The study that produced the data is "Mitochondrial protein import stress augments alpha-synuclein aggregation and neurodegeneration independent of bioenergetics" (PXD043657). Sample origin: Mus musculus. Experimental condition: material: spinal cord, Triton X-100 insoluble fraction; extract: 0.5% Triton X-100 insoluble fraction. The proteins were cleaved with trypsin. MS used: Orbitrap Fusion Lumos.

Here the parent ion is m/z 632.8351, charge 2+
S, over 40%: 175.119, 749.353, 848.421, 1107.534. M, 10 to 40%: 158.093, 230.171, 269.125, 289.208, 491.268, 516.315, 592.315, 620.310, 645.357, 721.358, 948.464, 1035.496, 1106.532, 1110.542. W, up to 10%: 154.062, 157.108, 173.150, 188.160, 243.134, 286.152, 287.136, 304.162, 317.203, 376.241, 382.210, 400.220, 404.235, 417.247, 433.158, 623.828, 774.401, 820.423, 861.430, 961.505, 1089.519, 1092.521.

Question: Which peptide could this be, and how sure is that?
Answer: [TMT6plex]-SSSEEVLER - confident

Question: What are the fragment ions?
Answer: 157.108: y1-H2O, 158.093: y1-NH3, 175.119: y1, 230.171: whole tag, 243.134: int. LE, 286.152: y2-H2O, 287.136: y2-NH3, 289.208: a1, 304.162: y2, 317.203: b1, 376.241: a2, 400.220: y3-NH3, 404.235: b2, 417.247: y3, 433.158: int. SSEE, 491.268: b3, 516.315: y4, 592.315: a4, 620.310: b4, 623.828: parent-H2O^2, 645.357: y5, 721.358: a5, 749.353: b5, 774.401: y6, 820.423: a6, 848.421: b6, 861.430: y7, 948.464: y8, 961.505: b7